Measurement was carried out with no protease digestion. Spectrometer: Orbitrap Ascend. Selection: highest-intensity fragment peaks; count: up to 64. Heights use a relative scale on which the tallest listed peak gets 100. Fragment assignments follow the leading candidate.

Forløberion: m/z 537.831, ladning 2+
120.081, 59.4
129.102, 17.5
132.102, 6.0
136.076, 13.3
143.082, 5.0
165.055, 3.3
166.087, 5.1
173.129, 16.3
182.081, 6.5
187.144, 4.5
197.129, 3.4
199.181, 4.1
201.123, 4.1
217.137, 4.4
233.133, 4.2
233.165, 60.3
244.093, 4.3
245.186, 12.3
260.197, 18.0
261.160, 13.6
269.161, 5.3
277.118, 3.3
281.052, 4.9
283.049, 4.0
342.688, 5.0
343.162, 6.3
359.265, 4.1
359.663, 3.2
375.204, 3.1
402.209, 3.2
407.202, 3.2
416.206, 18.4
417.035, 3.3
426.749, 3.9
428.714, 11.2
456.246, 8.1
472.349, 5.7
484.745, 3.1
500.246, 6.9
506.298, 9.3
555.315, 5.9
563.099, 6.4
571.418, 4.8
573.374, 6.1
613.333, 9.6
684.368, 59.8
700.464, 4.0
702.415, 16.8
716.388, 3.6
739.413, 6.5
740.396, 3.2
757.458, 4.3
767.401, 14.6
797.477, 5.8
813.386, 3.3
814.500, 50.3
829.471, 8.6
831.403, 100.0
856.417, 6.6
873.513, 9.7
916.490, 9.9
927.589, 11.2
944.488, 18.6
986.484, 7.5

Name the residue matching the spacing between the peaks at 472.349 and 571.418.
Gap of 99.069 observed, consistent with residue mass 99.068 for valine (V).

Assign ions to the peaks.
{"120.08": "imm(F)", "132.10": "y1", "233.17": "a2", "260.20": "y2", "261.16": "b2", "343.16": "int(NEV)", "359.27": "y3", "375.20": "b3", "456.25": "int(LNEV)", "472.35": "y4", "571.42": "y5", "700.46": "y6", "797.48": "y7-NH3", "814.50": "y7", "927.59": "y8"}

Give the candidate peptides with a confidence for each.
FLNEVLVKL (prob. 99%)

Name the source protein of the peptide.
Intersectin-1 (ITSN1, Q15811), residues 1521 to 1529 (shared; other genes: 1).

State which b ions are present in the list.
b2 and b3.

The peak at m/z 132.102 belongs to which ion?
m/z 132.102: y1, the last residue (L), charge 1+.

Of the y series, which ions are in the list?
y1, y2, y3, y4, y5, y6, y7 and y8.